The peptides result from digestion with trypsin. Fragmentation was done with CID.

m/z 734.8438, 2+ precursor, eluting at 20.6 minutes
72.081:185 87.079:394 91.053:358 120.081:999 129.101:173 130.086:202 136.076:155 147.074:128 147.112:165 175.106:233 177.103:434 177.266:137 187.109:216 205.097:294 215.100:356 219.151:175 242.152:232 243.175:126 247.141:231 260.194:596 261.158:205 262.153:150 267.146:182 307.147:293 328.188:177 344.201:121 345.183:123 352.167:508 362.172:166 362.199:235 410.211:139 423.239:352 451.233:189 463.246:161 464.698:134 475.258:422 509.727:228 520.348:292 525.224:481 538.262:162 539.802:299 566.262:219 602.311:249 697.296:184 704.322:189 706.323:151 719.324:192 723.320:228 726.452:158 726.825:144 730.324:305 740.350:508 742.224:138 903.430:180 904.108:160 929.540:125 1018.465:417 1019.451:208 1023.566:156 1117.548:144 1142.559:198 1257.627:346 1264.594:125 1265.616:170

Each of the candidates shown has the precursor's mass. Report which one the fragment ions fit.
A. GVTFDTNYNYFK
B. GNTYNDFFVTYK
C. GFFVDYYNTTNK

Chosen: C (GFFVDYYNTTNK). b and y ions with a match: 2 for A, 2 for B and 14 for C.

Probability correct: 99%
What each peak is:
Imm-F: 120.081
b3: 352.167
y6: 740.350
a2: 177.103
y8: 1018.465
a4: 423.239
b2: 205.097
y3: 362.199
y6-NH3: 723.320
y8(2+): 509.727
b5: 566.262
y2: 261.158
y1-NH3: 130.086
b4: 451.233
Imm-V: 72.081
y7: 903.430
y1-H2O: 129.101
y6-NH3(2+): 362.172
y1: 147.112
a5: 538.262
y4: 463.246
Imm-Y: 136.076
y11(2+): 706.323
y10: 1264.594
y3-NH3: 345.183